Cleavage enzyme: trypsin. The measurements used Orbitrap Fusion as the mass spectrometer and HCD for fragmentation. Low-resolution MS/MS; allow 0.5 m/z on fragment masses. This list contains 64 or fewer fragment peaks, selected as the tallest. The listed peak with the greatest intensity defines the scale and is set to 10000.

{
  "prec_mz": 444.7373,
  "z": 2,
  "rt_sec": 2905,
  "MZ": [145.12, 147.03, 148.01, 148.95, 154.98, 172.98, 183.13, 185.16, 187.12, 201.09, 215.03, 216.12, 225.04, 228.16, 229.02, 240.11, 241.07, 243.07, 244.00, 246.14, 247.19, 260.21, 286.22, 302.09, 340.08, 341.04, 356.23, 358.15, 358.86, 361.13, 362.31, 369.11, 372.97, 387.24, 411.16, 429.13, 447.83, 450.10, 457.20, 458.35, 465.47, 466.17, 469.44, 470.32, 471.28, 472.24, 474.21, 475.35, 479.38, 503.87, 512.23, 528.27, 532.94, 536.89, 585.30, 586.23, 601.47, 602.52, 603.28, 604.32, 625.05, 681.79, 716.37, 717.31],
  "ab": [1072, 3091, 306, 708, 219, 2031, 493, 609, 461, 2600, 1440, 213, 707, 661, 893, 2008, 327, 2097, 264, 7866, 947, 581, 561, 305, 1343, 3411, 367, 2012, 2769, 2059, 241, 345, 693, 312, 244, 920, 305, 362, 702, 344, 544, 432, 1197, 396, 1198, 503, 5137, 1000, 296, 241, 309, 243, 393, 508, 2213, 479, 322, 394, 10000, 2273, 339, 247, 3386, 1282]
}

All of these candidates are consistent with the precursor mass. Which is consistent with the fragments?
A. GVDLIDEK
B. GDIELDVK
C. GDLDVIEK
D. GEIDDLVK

Final answer: B, GDIELDVK. Looking at matched b and y ions, we get 2 for A, 11 for B, 7 for C and 5 for D.

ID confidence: high, 99%
Annotation: 145.12 [a_2] | 147.03 [y_1] | 154.98 [b_2-H2O] | 172.98 [b_2] | 228.16 [y_2-H2O] | 246.14 [y_2] | 286.22 [b_3] | 358.86 [y_6^2] | 361.13 [y_3] | 362.31 [y_3+i] | 457.20 [y_4-NH3] | 474.21 [y_4] | 475.35 [y_4+i] | 528.27 [b_5] | 585.30 [y_5-H2O] | 603.28 [y_5] | 604.32 [y_5+i] | 716.37 [y_6] | 717.31 [y_6+i]